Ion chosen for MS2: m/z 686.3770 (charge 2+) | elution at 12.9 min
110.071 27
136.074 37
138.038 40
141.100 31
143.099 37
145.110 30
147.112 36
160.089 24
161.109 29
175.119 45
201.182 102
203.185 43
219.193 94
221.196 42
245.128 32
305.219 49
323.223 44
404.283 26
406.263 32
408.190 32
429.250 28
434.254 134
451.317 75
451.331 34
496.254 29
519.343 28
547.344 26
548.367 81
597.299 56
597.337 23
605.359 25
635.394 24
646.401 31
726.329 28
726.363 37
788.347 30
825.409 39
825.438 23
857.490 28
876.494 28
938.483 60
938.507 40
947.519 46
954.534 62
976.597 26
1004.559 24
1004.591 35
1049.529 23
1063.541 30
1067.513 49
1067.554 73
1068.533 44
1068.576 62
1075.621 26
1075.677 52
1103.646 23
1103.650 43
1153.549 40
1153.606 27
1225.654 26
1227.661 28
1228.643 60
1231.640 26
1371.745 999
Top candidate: [iTRAQ8plex]-ELVETAYSR
Probability: 0.99
PTMs: an iTRAQ 8-plex tag on the N-terminus
Formula: C53[13C]7H98N15[15N]O20
Calculated mass: 1370.7348 Da
Precursor error: +3.3 ppm
Backbone bonds with an ion: 7 of 8
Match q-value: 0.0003
Protein: Uncharacterized protein (Ahy_B06g079784, A0A444YG83)
Position in protein: 1991-1999
Protein's organism: Arachis hypogaea
Order taken from the database: Y7-S8
What each peak is: 175.119 = y1+, 496.254 = y4+, 597.299 = y5+, 726.329 = y6+, 825.409 = y7+, 938.483 = y8+, 434.254 = b1+, 547.344 = b2+, 646.401 = b3+, 876.494 = b5+, 947.519 = b6+, 245.128 = y2-NH3+, 408.190 = y3-NH3+, 406.263 = a1+, 519.343 = a2+, 1371.745 = precursor+, 136.074 = Y immonium

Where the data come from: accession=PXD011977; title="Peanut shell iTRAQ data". The material is from Arachis hypogaea. Recorded for this sample: run type: fraction series; material: shell; extract: high-pH reversed-phase peptide fraction; itraq channels: mixed treatment conditions. Digestion protease: trypsin. For these measurements the instrument was TripleTOF 5600.